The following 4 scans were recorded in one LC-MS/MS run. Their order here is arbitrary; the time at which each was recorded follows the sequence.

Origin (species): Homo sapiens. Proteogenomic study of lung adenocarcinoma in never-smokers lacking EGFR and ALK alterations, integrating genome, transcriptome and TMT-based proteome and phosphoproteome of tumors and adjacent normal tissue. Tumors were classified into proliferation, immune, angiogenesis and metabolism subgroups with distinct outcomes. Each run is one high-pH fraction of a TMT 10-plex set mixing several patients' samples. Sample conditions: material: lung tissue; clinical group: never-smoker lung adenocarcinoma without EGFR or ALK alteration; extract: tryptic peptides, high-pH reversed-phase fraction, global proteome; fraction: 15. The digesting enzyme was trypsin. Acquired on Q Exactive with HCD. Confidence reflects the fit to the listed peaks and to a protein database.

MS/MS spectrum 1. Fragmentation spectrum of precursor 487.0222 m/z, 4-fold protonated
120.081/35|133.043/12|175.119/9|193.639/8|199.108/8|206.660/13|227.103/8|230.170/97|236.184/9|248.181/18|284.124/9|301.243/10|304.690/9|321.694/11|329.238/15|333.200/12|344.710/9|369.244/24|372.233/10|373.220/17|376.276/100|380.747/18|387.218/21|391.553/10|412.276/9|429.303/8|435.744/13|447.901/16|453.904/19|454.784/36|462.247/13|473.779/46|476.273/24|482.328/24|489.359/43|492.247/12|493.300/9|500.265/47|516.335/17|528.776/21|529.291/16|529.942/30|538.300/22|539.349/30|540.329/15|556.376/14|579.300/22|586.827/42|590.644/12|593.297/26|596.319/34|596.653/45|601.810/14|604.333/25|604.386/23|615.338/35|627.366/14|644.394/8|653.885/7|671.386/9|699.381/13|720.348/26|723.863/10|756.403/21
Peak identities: y1 +K[TMT6plex] = 376.276, y2 +I = 489.359, y3 +D = 604.386, y4++ +R = 380.747, y6++ +GE = 473.779, y7++ +E = 538.300, y8++ +P = 586.827, y8+++ = 391.553, y9++ +G = 615.338, y11++ +GC[Carbamidomethyl] = 723.863, b1++ +[TMT6plex]-R = 193.639, b3 +LG = 556.376, b5++ +C[Carbamidomethyl]G = 387.218, b6++ +P = 435.744, b7++ +E = 500.265, b8++ +G = 528.776, b9++ +E = 593.297, b10+++ +R = 447.901, y4-NH3++ = 372.233, y7-H2O++ = 529.291, b2-NH3 = 482.328, b3-NH3 = 539.349, b4-NH3 = 699.381, b5-NH3 = 756.403, b11-NH3++ = 720.348, PE-CO internal = 199.108, PE internal = 227.103, GPE internal = 284.124, C(cam) immonium = 133.043, tag ion = 230.170
Candidate sequences:
1. [TMT6plex]-RLGC[Carbamidomethyl]GPEGERDIK[TMT6plex] (0.99)
Recorded at 93.5 min

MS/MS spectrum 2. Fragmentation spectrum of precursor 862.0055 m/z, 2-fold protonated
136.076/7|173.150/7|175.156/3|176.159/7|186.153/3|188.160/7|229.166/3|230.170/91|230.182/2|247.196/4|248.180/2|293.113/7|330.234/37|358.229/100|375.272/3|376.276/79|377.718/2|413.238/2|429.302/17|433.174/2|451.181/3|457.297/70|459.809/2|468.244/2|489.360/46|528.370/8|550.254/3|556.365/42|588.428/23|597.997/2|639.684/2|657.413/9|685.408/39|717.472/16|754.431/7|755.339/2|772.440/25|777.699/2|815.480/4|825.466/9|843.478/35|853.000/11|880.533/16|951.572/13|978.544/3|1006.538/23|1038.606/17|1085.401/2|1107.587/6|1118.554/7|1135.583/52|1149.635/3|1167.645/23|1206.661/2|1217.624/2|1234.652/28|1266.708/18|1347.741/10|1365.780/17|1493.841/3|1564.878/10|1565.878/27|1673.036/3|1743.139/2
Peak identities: y1 +K[TMT6plex] = 376.276, y2 +I = 489.360, y3 +V = 588.428, y4 +E = 717.472, y5 +Y = 880.533, y6 +A = 951.572, y7 +S = 1038.606, y8 +E = 1167.645, y9 +V = 1266.708, y10 +V = 1365.780, b1 +[TMT6plex]-Q = 358.229, b2 +V = 457.297, b3 +V = 556.365, b4 +E = 685.408, b5 +S = 772.440, b6 +A = 843.478, b7 +Y = 1006.538, b8 +E = 1135.583, b9 +V = 1234.652, b10 +I = 1347.741, y8-H2O = 1149.635, b5-H2O = 754.431, b6-H2O = 825.466, b8-NH3 = 1118.554, b9-NH3 = 1217.624, a1 = 330.234, a2 = 429.302, a3 = 528.370, a4 = 657.413, a6 = 815.480, a7 = 978.544, a8 = 1107.587, a9 = 1206.661, p-H2O++ = 853.000, YE internal = 293.113, ESAY internal = 451.181, Y immonium = 136.076, tag ion = 230.170
Candidate sequences:
1. [TMT6plex]-QVVESAYEVIK[TMT6plex] (0.99)
Recorded at 150.5 min

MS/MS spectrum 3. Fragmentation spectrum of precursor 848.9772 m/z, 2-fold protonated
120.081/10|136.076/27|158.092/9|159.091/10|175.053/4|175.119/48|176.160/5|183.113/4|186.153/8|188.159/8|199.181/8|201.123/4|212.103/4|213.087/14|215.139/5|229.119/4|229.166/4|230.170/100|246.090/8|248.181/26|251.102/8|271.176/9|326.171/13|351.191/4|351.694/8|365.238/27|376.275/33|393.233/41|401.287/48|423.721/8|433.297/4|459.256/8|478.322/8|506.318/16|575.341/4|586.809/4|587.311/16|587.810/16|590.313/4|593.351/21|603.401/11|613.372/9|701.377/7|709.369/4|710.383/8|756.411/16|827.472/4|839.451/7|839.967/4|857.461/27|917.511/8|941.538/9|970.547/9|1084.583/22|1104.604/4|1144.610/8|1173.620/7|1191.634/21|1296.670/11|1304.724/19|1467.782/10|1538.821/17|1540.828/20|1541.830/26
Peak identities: y1 +R = 175.119, y3 +LI = 401.287, y5 +PD = 613.372, y8 +TLN = 941.538, y9 +Y = 1104.604, y10 +S = 1191.634, y11 +L = 1304.724, b1 +[TMT6plex]-Y = 393.233, b2 +L = 506.318, b3 +S = 593.351, b4 +Y = 756.411, b5 +T = 857.461, b6 +L = 970.547, b7 +N = 1084.583, b9 +PD = 1296.670, y1-NH3 = 158.092, y2-NH3 = 271.176, y6-NH3 = 710.383, y10-H2O = 1173.620, y10-H2O++ = 587.311, y10-NH3++ = 587.810, b3-H2O = 575.341, b5-H2O = 839.451, a1 = 365.238, a2 = 478.322, p-H2O++ = 839.967, LS-H2O internal = 183.113, LS internal = 201.123, NP internal = 212.103, PD internal = 213.087, TL internal = 215.139, DL internal = 229.119, SY internal = 251.102, PDL internal = 326.171, Y immonium = 136.076, tag ion = 230.170
Candidate sequences:
1. [TMT6plex]-YLSYTLNPDLIR (0.99)
Recorded at 163.5 min

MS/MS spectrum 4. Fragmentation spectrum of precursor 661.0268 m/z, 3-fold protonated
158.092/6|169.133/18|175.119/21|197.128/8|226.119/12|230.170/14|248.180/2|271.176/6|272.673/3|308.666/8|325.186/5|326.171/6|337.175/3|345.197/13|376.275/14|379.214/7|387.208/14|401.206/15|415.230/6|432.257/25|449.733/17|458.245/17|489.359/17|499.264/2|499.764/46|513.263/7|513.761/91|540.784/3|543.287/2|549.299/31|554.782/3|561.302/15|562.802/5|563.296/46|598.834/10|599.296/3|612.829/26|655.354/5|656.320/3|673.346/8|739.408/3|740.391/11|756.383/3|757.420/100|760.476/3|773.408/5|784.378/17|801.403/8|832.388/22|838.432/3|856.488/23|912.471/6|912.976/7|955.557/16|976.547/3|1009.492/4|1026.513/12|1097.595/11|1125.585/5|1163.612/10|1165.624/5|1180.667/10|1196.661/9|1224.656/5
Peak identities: y1 +R = 175.119, y4 +GSL = 432.257, y5 +E = 561.302, y7 +PV = 757.420, y7++ = 379.214, y8 +V = 856.488, y9 +V = 955.557, y11 +PQ = 1180.667, b1 +[TMT6plex]-D = 345.197, b3++ +RD = 308.666, b4 +G = 673.346, b4++ = 337.175, b5 +Q = 801.403, b5++ = 401.206, b6++ +P = 449.733, b7 +Q = 1026.513, b7++ = 513.761, b8 +V = 1125.585, b8++ = 563.296, b9 +V = 1224.656, b9++ = 612.829, y1-NH3 = 158.092, y2-NH3 = 271.176, y4-NH3 = 415.230, y5-H2O = 543.287, y7-H2O = 739.408, y7-NH3 = 740.391, b3-NH3 = 599.296, b4-NH3 = 656.320, b5-NH3 = 784.378, b7-NH3 = 1009.492, b8-NH3++ = 554.782, b14-H2O++ = 838.432, a5 = 773.408, a8 = 1097.595, a9 = 1196.661, p-NH3+++ = 655.354, VP-CO internal = 169.133, VP internal = 197.128, QP internal = 226.119, PQV internal = 325.186, PVE internal = 326.171, tag ion = 230.170
Candidate sequences:
1. [TMT6plex]-DRDGQPQVVPVEGSLR (0.99)
Recorded at 113.6 min